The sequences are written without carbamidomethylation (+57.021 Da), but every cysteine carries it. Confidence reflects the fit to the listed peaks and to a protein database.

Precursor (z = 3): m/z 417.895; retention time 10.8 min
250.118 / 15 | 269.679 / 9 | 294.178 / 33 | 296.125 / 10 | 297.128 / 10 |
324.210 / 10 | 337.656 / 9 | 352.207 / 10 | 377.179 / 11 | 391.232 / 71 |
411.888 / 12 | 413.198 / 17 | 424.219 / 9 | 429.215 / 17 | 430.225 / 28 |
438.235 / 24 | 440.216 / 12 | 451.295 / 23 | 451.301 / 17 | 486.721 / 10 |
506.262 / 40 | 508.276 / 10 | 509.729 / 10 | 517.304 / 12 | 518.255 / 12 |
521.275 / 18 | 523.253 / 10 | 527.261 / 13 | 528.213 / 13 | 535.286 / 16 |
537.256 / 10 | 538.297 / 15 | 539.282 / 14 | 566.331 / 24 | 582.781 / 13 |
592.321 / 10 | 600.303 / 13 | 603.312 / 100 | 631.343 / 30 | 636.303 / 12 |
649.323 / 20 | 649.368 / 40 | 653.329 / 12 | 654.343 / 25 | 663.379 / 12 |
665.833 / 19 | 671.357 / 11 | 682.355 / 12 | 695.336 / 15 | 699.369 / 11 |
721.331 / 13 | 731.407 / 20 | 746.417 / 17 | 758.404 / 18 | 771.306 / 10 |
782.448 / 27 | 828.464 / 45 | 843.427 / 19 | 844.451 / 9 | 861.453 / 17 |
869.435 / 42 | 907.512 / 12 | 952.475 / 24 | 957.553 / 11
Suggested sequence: [Glu->pyro-Glu]-ESPKPKPDPFK
Confidence: 0.70
Precursor neutral mass: 1250.663 Da
Interpreted peaks: y2 = 294.178; b3 = 296.125; y3 = 391.232; parent-H2O^3 = 411.888; b4 = 424.219; PKPD internal = 438.235; PKPK internal = 451.301; y4 = 506.262; b5 = 521.275; PKPDP internal = 535.286; y5 = 603.312; b6 = 649.368; PKPKPD internal = 663.379; PKPDPF internal = 682.355; y6 = 731.407; b7 = 746.417; y7 = 828.464; b8-H2O = 843.427; b8 = 861.453

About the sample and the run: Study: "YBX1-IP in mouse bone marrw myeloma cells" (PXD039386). Sampled organism(s): Mus musculus. The sample: material: bone marrow myeloma cells; treatment: immunoprecipitation with anti-YBX1 antibody; extract: YBX1 immunoprecipitate, in-gel trypsin digest. Protease used: trypsin. Instrument: Q Exactive HF; fragmentation: CID.